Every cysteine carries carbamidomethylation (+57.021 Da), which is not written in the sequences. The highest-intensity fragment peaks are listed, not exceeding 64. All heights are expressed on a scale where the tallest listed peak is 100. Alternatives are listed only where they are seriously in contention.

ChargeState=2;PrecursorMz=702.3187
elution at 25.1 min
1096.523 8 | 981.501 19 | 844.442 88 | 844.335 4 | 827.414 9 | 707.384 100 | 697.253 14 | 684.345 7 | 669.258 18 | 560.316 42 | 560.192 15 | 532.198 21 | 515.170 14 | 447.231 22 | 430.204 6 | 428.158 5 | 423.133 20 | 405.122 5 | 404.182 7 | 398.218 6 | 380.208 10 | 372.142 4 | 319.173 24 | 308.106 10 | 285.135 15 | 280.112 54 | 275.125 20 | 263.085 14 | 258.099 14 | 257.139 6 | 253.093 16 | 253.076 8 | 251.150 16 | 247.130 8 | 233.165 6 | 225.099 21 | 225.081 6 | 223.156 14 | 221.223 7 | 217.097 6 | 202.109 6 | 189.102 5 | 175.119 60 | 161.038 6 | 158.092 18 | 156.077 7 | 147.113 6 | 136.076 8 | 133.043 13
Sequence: CFDHHFLQGSR
Confidence: 0.99
Also possible: nothing close
Monoisotopic mass: 1402.6201 Da | Precursor error: +2.0 ppm | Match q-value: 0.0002 | From protein: Coagulation factor XIII B chain (F13B, A0A9L0S2P1) | Position in protein: 608-618 | Order taken from the database: C1-F2, G9-S10
Labelled peaks:
1096.523 8 [y9] | 981.501 19 [y8] | 844.442 88 [y7] | 844.335 4 [?] | 827.414 9 [y7-NH3] | 707.384 100 [y6] | 697.253 14 [b5] | 684.345 7 [?] | 669.258 18 [a5] | 560.316 42 [y5] | 560.192 15 [b4] | 532.198 21 [a4] | 515.170 14 [?] | 447.231 22 [y4] | 430.204 6 [y4-NH3] | 428.158 5 [?] | 423.133 20 [b3] | 405.122 5 [b3-H2O] | 404.182 7 [?] | 398.218 6 [HFL internal] | 380.208 10 [?] | 372.142 4 [?] | 319.173 24 [y3] | 308.106 10 [b2] | 285.135 15 [HF internal] | 280.112 54 [a2] | 275.125 20 [HH internal] | 263.085 14 [?] | 258.099 14 [?] | 257.139 6 [HF-CO internal] | 253.093 16 [DH internal] | 253.076 8 [?] | 251.150 16 [?] | 247.130 8 [HH-CO internal] | 233.165 6 [?] | 225.099 21 [DH-CO internal] | 225.081 6 [?] | 223.156 14 [?] | 221.223 7 [?] | 217.097 6 [?] | 202.109 6 [?] | 189.102 5 [?] | 175.119 60 [y1] | 161.038 6 [?] | 158.092 18 [y1-NH3] | 156.077 7 [?] | 147.113 6 [?] | 136.076 8 [?] | 133.043 13 [a1]

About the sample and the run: Sample origin: Equus caballus. Sample details: material: synovial fluid; health: osteoarthritis; extract: ProteoMiner low-abundance protein enrichment, on-bead tryptic digest. Proteins were proteolysed with trypsin. The mass spectrometer was Q Exactive.